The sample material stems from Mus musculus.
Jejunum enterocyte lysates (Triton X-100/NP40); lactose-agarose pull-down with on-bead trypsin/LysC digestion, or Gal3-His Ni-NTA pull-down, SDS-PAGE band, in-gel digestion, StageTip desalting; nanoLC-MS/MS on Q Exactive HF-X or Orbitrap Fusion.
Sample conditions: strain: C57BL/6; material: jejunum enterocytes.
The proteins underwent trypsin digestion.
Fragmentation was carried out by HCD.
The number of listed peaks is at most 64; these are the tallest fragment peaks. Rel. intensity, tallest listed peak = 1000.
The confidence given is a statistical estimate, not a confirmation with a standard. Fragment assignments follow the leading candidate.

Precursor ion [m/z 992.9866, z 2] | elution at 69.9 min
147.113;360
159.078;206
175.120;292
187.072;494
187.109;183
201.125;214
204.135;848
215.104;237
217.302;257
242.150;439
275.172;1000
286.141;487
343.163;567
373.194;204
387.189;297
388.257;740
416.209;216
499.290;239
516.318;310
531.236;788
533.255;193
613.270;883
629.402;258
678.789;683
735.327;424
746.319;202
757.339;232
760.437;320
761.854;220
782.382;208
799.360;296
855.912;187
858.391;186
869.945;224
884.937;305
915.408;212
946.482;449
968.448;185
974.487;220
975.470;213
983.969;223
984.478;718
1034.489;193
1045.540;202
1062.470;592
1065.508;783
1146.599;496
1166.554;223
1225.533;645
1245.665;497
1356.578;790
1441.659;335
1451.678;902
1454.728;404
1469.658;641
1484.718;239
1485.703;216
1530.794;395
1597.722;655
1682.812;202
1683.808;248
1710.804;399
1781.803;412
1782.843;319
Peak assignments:
- y1 +K, 147.113
- y2 +G, 204.135
- y3 +A, 275.172
- y4 +L, 388.257
- y5 +Q, 516.318
- y6 +L, 629.402
- y7 +M, 760.437
- y13, 1454.728
- b3 +C(+57.02)VR, 416.209
- b4 +D, 531.236
- b6 +PE, 757.339
- b7 +T, 858.391
- b8 +G, 915.408
- b9 +F, 1062.470
- b10 +Y, 1225.533
- b10^2+, 613.270
- b11 +M, 1356.578
- b11^2+, 678.789
- b12 +L, 1469.658
- b12^2+, 735.327
- b13 +Q, 1597.722
- b13^2+, 799.360
- b14 +L, 1710.804
- b14^2+, 855.912
- y2-17, 187.109
- y5-17, 499.290
- a12, 1441.659
- a14, 1682.812
- prec-18^2+, 983.969
- prec-17^2+, 984.478
- internal TG, 159.078
- internal LQ, 242.150
- internal MLQ, 373.194
- a14 iso1, 1683.808
Matches:
1) C(+57.02)VRDPETGFYMLQLAGK (99%)
Modifications: carbamidomethylation on C1
Formula: C87H137N23O26S2
Backbone bonds with an ion: 13 of 16
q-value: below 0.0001
Protein match: Epiplakin (Eppk1, Q8R0W0)
Observed mass: 1983.959 Da
Stretches of unproven order: C1-R3, P5-E6